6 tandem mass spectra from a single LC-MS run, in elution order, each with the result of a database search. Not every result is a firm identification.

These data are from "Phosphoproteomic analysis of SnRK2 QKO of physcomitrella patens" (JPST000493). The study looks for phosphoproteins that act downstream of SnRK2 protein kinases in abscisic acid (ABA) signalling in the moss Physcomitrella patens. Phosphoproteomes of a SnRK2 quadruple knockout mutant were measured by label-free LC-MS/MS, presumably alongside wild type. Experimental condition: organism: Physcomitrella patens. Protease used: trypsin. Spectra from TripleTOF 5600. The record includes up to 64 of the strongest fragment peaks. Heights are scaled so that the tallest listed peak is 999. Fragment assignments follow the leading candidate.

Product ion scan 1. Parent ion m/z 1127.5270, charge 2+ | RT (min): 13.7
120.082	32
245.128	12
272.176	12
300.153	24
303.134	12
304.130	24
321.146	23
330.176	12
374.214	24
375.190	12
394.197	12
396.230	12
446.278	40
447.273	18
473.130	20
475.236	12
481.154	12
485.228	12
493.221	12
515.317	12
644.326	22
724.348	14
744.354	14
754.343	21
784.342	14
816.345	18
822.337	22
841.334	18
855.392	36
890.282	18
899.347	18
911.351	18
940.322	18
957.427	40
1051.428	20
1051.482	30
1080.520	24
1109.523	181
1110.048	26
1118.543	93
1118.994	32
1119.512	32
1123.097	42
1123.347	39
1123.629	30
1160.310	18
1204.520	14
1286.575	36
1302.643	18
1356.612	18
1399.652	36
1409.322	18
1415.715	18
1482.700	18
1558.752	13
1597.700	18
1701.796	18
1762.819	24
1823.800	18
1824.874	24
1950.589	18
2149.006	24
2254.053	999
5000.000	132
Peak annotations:
mz,ion
321.15,y3
493.22,y5
754.34,y8
855.39,y9
300.15,b3
1286.58,b11
1399.65,b12
2149.01,b20
303.13,y3-H2O
1482.70,b13-H2O
1118.54,precursor-H2O 2+
2254.05,precursor
120.08,imm F
Call: ELGMPIVMHDYLTGGFTANTS
Reliability: 85%
Share of listed intensity explained: 51%

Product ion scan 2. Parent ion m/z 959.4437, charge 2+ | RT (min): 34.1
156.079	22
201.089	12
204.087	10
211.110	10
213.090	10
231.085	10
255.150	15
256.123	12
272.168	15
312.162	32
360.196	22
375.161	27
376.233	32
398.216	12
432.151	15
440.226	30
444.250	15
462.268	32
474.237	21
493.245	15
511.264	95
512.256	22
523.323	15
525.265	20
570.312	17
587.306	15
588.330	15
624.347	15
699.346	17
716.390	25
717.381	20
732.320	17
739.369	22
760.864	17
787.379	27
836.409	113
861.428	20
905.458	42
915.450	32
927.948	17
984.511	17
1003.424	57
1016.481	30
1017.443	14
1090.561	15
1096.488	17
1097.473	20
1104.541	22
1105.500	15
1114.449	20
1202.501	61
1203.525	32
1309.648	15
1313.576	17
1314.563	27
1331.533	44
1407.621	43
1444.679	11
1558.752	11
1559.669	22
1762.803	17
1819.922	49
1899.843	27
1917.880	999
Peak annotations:
mz,ion
156.08,y1
255.15,y2
312.16,y3
440.23,y4
511.26,y5
624.35,y6
739.37,y7
1003.42,y9
1202.50,y11
360.20,b3
474.24,b4
915.45,b8
1407.62,b12
1762.80,b16
905.46,y9-H3PO4
1114.45,y10-NH3
1104.54,y11-H3PO4
1313.58,y12-H2O
523.32,b5-CH4SO
699.35,b6-NH3
1309.65,b12-H3PO4
1917.88,precursor
525.27,internal PDIAQ
Call: VLM(ox)NLEAQS(ph)PDIAQGVH
Reliability: 99%
Share of listed intensity explained: 65%

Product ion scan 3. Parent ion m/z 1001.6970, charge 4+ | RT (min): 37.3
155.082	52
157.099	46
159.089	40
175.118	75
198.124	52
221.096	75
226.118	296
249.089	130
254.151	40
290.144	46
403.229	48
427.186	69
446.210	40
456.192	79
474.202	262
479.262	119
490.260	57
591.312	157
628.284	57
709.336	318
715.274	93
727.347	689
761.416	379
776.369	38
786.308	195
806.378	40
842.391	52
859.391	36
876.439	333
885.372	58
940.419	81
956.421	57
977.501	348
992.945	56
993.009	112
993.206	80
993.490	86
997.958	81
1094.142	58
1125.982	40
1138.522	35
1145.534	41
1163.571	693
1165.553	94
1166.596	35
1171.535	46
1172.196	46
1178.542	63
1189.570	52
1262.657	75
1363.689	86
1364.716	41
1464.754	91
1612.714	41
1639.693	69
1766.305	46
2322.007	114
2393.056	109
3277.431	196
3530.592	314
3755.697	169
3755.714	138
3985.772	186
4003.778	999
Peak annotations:
mz,ion
175.12,y1
290.14,y2
403.23,y3
490.26,y4
591.31,y5
761.42,y7
876.44,y8
977.50,y9
1163.57,y10
1262.66,y11
1363.69,y12
1464.75,y13
1125.98,y20 2+
2322.01,y21
2393.06,y22
3277.43,y31
3530.59,y34
3755.70,y36
249.09,b2
474.20,b4
628.28,b6
727.35,b7
456.19,b4-H2O
709.34,b7-H2O
806.38,b8-H2O
221.10,a2
446.21,a4
4003.78,precursor
155.08,internal PG
157.10,internal GV
198.12,internal PQ-CO
226.12,internal PQ
254.15,internal PGV
427.19,internal PAEE
479.26,internal PQPGV
159.09,imm W
Call: M(ox)TPQPGVPAEEC(cam)GAAVAAESSTGTWTTVWTDGLTSLDR, carrying a calcium ion in place of two protons (+37.947 Da) at an undetermined site
Reliability: 90%

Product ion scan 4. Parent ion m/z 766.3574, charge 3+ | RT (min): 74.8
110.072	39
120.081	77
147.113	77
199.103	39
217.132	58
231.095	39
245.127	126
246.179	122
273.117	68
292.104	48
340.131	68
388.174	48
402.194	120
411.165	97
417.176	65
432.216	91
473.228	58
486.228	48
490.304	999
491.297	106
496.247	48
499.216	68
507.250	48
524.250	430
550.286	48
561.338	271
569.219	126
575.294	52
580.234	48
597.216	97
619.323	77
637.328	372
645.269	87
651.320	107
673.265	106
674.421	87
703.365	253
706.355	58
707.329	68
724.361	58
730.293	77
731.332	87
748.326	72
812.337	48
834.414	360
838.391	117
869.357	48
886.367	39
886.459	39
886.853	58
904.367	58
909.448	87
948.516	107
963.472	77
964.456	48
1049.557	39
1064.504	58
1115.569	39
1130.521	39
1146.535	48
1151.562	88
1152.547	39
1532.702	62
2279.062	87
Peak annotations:
mz,ion
147.11,y1
246.18,y2
490.30,y4
561.34,y5
674.42,y6
1049.56,y9
340.13,b3
411.17,b4
524.25,b5
637.33,b6
724.36,b7
838.39,b8
909.45,b9
812.34,b15 2+
904.37,b17 2+
619.32,b6-H2O
706.36,b7-H2O
496.25,a5
217.13,internal PF-CO
245.13,internal PF
273.12,internal SNA
110.07,imm H
120.08,imm F
Call: HSDAIISNASC(triox)TTNC(cam)LAPFVK
Reliability: 85%
Share of listed intensity explained: 52%

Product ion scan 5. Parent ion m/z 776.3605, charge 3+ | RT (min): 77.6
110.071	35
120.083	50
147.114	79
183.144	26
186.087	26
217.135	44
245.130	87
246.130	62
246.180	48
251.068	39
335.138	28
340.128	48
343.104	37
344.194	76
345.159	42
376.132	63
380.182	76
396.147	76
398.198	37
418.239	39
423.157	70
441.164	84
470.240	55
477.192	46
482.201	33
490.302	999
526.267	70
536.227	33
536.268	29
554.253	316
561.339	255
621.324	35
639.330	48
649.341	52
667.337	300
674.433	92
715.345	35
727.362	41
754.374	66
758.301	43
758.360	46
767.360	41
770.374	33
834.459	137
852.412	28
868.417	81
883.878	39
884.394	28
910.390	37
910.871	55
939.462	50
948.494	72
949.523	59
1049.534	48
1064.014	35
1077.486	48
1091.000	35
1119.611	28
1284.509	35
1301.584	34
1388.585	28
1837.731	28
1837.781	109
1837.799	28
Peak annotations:
mz,ion
147.11,y1
246.18,y2
490.30,y4
561.34,y5
674.43,y6
470.24,y8 2+
1301.58,y11
340.13,b3
441.16,b4
554.25,b5
667.34,b6
754.37,b7
868.42,b8
939.46,b9
1388.59,b13
883.88,b16 2+
1837.78,b17
1091.00,b20 2+
423.16,b4-H2O
649.34,b6-H2O
910.39,b17-H2O 2+
910.87,b17-NH3 2+
526.27,a5
186.09,internal NA
217.14,internal PF-CO
245.13,internal PF
110.07,imm H
120.08,imm F
Call: HSDTIISNASC(cam)TTNC(triox)LAPFVK
Reliability: 85%
Share of listed intensity explained: 66%

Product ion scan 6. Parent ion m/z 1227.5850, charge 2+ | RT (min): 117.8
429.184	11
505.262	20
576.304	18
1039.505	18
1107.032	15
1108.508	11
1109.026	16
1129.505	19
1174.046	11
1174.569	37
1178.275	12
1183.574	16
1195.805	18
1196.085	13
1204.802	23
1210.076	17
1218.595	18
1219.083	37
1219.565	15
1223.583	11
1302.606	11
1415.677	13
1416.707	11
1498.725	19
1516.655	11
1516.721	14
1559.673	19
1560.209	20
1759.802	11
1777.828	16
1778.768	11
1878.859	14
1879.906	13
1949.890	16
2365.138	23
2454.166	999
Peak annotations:
mz,ion
505.26,y5
576.30,y6
1039.51,y11
1302.61,b11
1415.68,b12
1516.72,b13
1777.83,b16
1878.86,b17
1949.89,b18
2365.14,b22
429.18,b4-H2O
1498.73,b13-H2O
1759.80,b16-H2O
1174.05,b22-H2O 2+
1174.57,b22-NH3 2+
1218.60,precursor-H2O 2+
1219.08,precursor-NH3 2+
2454.17,precursor
Call: ELGM(ox)PIVMHDYLTGGFTANTSLA
Reliability: 80%
Other contenders: ELGMPIVM(ox)HDYLTGGFTANTSLA, 10%